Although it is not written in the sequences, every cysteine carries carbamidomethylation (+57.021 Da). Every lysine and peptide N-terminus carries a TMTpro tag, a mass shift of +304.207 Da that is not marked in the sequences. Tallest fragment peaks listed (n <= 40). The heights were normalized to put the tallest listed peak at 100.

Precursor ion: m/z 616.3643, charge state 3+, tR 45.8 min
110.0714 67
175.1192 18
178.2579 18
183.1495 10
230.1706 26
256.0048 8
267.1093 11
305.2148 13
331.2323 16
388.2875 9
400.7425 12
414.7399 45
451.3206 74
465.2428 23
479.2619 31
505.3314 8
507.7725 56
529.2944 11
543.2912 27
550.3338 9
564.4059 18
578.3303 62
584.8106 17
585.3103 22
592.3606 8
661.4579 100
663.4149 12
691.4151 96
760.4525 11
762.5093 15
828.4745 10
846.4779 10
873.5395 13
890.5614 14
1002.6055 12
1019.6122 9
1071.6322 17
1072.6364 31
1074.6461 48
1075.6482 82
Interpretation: CLIHEGATPIK (99%)
Molecular formula: C70[13C]14H141N17[15N]4O22S
Calculated monoisotopic mass: 1846.0632 Da
Precursor mass error: +4.3 ppm
Bond coverage: 10 of 10
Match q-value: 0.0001
Species: Mus musculus
Measured neutral mass: 1846.071 Da
Order taken from the database: none
Identified fragments: 110.0714: immonium H, 267.1093: int. HE, 305.2148: cleaved tag, 331.2323: y3^2+, 414.7399: b4^2+, 451.3206: y1, 465.2428: b1, 479.2619: b5^2+, 507.7725: b6^2+, 543.2912: b7^2+, 550.3338: a2, 564.4059: y2, 578.3303: b2, 584.8106: b8-H2O^2+, 585.3103: b8-H2O^2+ 13C, 661.4579: y3, 663.4149: a3, 691.4151: b3, 762.5093: y4, 828.4745: b4, 873.5395: y6-NH3, 890.5614: y6, 1019.6122: y7

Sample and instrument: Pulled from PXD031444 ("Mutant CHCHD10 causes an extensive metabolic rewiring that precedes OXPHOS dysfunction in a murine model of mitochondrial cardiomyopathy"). Species of origin: Mus musculus. Experimental condition: material: heart. Digestion enzyme: trypsin. Tandem mass spectra were obtained on Orbitrap Fusion Lumos by means of HCD fragmentation.